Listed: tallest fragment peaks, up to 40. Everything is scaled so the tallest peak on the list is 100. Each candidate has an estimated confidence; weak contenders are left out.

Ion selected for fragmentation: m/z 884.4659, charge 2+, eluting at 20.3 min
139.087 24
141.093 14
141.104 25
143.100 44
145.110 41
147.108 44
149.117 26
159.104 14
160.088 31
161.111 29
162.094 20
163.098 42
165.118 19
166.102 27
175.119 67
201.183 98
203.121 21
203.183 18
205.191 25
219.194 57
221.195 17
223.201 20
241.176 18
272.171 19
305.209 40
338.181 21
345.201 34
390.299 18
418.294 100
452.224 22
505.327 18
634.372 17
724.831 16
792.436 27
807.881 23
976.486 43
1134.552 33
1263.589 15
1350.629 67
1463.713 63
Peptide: [iTRAQ8plex]-LSEGTPAQVENYR
Probability correct: 0.99
Mods: an iTRAQ 8-plex tag on the N-terminus
Cleavages seen: 7 of 12
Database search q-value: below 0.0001
Protein: FAST kinase domain-containing protein 4 (A0A3Q1F6R7)
Position in protein: 440-452
Taxon: Acanthochromis polyacanthus
Observed mass: 1766.917 Da
Order taken from the database: G4-T5, P6-E10
Matched peaks: 418.294 (b1), 1350.629 (y12), 175.119 (y1), 976.486 (y8), 305.209 (cleaved tag), 1134.552 (y10), 792.436 (b5), 452.224 (y3), 338.181 (y2), 505.327 (b2), 390.299 (a1), 634.372 (b3), 1263.589 (y11)

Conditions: The sample analysed here came from Acanthochromis polyacanthus. Sample conditions: material: whole brain; time: juvenile, 5 weeks old; extract: protein, tryptic peptides, SCX fractionated; mixed channels: control and elevated CO2 (short-term, long-term, inter-generational) for sensitive and tolerant parental phenotypes. Proteins were proteolysed with trypsin. Instrument: Q Exactive HF.